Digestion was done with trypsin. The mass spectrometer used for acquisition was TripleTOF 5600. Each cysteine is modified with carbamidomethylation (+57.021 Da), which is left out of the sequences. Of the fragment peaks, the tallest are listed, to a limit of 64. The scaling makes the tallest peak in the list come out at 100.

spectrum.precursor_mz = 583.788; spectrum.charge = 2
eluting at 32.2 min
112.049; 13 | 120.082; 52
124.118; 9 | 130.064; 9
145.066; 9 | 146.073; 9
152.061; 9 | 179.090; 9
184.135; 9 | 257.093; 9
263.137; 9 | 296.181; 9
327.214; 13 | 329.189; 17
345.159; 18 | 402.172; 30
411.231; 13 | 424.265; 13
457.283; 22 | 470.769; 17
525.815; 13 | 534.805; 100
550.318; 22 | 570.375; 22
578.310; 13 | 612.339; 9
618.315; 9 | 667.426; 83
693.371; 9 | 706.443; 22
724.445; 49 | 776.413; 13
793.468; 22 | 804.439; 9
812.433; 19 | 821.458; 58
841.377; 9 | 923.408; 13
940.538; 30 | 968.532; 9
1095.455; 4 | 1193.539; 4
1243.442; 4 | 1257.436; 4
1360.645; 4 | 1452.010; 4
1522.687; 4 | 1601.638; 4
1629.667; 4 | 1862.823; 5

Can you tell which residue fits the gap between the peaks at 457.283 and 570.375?
The gap is 113.092, which matches leucine or isoleucine (L/I), residue mass 113.084.

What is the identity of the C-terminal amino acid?
That is lysine (K).

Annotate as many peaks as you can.
120.08 (imm. F) | 327.21 (internal LGR) | 345.16 (b4-H3PO4) | 402.17 (b5-H3PO4) | 424.27 (internal PLGR) | 457.28 (y4) | 470.77 (y9-H3PO4++) | 534.81 (parent-H3PO4++) | 570.38 (y5) | 667.43 (y6) | 724.45 (y7) | 793.47 (y8-H3PO4) | 923.41 (b9) | 940.54 (y9-H3PO4)

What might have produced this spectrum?
GAFS[Phospho]GPLGRPK (prob. 99%)